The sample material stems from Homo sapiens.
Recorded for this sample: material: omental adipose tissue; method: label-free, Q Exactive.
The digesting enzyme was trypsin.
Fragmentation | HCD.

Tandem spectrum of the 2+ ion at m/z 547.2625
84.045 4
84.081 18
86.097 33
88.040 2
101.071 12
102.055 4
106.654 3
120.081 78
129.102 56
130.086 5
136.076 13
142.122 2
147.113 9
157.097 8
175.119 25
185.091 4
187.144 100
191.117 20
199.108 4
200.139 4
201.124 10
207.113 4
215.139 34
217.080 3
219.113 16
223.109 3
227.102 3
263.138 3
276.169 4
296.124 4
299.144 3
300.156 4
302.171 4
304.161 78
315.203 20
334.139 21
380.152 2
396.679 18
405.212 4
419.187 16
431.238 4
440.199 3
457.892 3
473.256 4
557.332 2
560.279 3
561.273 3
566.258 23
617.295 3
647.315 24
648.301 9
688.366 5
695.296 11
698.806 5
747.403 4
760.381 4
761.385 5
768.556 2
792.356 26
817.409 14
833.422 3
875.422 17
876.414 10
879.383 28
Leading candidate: TLSPEFN[Deamidated]ER (prob. 99%)
Modifications: deamidation on N7
Formula: C47H72N12O18
Theoretical neutral mass: 1092.5088 Da
Error: +1.5 ppm
Share of listed intensity explained: 59%
Cleavages seen: 7 of 8
From protein: Extended synaptotagmin-1 (ESYT1, Q9BSJ8)
Protein's organism: Homo sapiens
Fragment matches: imm E-H2O 84.045, imm L/I 86.097, imm E 102.055, imm F 120.081, SP-CO internal 157.097, y1 175.119, SP internal 185.091, a2 187.144, PE-CO internal 199.108, LS internal 201.124, b2 215.139, PE internal 227.102, b3 302.171, y2 304.161, y6²⁺ 396.679, y3 419.187, y7²⁺ 440.199, y4 566.258, y5 695.296, y6 792.356, y7 879.383